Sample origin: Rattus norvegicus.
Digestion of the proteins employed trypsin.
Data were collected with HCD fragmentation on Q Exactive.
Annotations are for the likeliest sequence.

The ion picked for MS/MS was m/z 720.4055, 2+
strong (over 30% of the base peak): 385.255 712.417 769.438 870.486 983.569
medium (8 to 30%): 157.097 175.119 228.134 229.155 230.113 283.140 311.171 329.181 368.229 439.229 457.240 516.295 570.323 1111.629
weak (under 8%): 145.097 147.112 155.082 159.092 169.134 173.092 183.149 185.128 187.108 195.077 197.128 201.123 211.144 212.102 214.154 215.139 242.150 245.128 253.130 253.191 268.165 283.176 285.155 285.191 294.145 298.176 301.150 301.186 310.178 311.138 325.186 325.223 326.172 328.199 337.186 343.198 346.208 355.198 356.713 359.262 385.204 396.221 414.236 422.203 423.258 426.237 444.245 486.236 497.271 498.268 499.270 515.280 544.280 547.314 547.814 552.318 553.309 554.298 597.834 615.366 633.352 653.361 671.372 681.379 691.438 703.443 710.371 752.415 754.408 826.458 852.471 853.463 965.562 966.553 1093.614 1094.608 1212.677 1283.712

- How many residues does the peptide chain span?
  The peptide is 13 residues long.

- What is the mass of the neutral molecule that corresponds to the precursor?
  It comes to 1438.796 Da, via (m/z − 1.00728) × 2.

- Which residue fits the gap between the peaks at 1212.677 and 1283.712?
  The peaks are 71.035 apart, matching alanine (A) with residue mass 71.037.

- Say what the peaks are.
  int AT-CO (145.097), int GP (155.082), b1 (157.097), int PV-CO (169.134), int AT (173.092), y1 (175.119), int PI-CO (183.149), int PV (197.128), int PI (211.144), int TQ-H2O (212.102), int QL-CO (214.154), int LT (215.139), b2 (228.134), int TQ (230.113), int QL (242.150), int ATQ-H2O (283.140), int ATQ (301.150), a3 (301.186), b3-H2O (311.171), int TQL-H2O (325.186), b3 (329.181), int TQL (343.198), int TGPV (355.198), y6²⁺ (356.713), y3-NH3 (368.229), y3 (385.255), int ATQL (414.236), b4-H2O (439.229), int TQLT (444.245), b4 (457.240), y4-NH3 (499.270), y4 (516.295), y10-H2O²⁺ (547.314), y10-H2O²⁺ 13C (547.814), b5-H2O (552.318), b5 (570.323), y11-H2O²⁺ (597.834), y5 (615.366), y12-H2O²⁺ (633.352), b6-H2O (653.361), b6 (671.372), y6 (712.417), y7-NH3 (752.415), y7 (769.438), y8-H2O (852.471), y8-NH3 (853.463), y8 (870.486), y9-H2O (965.562), y9 (983.569), y10-H2O (1093.614), y10-NH3 (1094.608), y10 (1111.629), y11 (1212.677), y12 (1283.712)

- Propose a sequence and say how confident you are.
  {"[Carbamyl]-LATQLTGPVMPIR": "strong, 90%"}

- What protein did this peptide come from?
  Large ribosomal subunit protein eL13 (Rpl13, P41123), residues 146 to 158 (other genes whose proteins hold it: 5).

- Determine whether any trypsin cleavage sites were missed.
  The peptide contains none.

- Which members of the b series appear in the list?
  b1, b2, b3, b4, b5 and b6.

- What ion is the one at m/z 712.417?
  The m/z 712.417 peak is y6, meaning the last 6 residues (PVMPIR), charge 1+.